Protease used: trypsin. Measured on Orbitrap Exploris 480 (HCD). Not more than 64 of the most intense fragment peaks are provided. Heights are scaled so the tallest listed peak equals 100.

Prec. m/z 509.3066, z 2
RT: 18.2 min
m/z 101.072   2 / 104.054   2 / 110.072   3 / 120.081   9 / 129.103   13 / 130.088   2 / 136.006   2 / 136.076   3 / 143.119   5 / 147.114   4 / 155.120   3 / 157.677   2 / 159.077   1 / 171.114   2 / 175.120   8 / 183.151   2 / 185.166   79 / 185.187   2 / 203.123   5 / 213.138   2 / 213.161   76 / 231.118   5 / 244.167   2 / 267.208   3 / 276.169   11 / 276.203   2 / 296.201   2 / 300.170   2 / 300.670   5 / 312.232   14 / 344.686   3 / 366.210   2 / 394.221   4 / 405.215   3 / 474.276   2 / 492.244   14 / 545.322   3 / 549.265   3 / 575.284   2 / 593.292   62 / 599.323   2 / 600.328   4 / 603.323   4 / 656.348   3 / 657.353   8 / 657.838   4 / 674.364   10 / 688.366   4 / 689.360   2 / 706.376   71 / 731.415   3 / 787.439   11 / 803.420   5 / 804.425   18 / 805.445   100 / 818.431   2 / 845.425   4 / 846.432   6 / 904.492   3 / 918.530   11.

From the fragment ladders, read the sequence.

Charge 2+ and m/z 509.3066 put the neutral mass of the precursor at 1016.599 Da.

y series (read from the C-terminus; start 19.018, water plus a proton):
y1 175.120: +156.102 = R
y2 276.169: +101.049 = T
y3 405.215: +129.046 = E
y4 492.244: +87.029 = S
y5 593.292: +101.048 = T
y6 706.376: +113.084 = L/I
y7 805.445: +99.069 = V
y8 918.530: +113.085 = L/I
Taking the last y ion from MH+ leaves 99.08 = V

With a proton (1.007) as the starting point, the b ladder from the N-terminus reads:
b2 213.161: +212.154 = a gap that fits L/I + V (order open)
b3 312.232: +99.071 = V

Matched peptide: VLVLTSETR. Calculated mass: 1016.587 Da. The steps do not tell L from I, so the letters chosen there are not shown by the ladders.

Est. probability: 99%
What each peak is: y1 175.120, a2 185.166, b2 213.161, y2 276.169, b3 312.232, y6-18^2 344.686, y7-18^2 394.221, y3 405.215, y4 492.244, y5-18 575.284, y5 593.292, y6-18 688.366, y6 706.376, y7-18 787.439, y7 805.445, y8 918.530